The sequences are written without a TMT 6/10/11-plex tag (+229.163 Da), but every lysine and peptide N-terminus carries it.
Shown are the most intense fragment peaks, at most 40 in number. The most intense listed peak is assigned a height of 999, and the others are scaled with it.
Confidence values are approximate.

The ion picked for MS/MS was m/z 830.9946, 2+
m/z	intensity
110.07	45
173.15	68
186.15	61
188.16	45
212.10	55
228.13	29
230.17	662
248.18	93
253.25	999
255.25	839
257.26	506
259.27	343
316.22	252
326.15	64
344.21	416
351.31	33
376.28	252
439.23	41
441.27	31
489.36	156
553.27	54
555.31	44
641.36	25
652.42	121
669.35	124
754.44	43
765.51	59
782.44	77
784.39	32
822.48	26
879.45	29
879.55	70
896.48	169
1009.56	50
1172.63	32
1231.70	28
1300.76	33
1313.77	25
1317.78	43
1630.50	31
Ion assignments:
y1 +K: 376.28
y2 +L: 489.36
y3 +Y: 652.42
y4 +L: 765.51
y5 +N: 879.55
y9: 1317.78
b1 +N: 344.21
b2 +P: 441.27
b3 +N: 555.31
b4 +N: 669.35
b5 +L: 782.44
b6 +N: 896.48
b7 +L: 1009.56
b8 +Y: 1172.63
b6-NH3: 879.45
a1: 316.22
a4: 641.36
a5: 754.44
p-NH3++: 822.48
internal-PNN: 326.15
internal-PNNL: 439.23
internal-PNNLN: 553.27
cleaved tag: 230.17
Top hit: NPNNLNLYLK
Estimated confidence: 0.99
Other candidates: none
Modifications: only the fixed ones | Calculated monoisotopic mass: 1659.9714 Da | Precursor mass error: +2.0 ppm | Matched intensity: 47% | Cleavages seen: 9 of 9 | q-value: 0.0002 | Taxon: Pisum sativum

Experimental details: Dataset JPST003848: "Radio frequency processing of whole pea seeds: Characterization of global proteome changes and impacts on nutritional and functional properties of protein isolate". The sample was prepared from Lathyrus oleraceus subsp. oleraceus. The sample: material: seed protein isolate. Proteolytic enzyme: trypsin. The spectra were recorded on Q Exactive.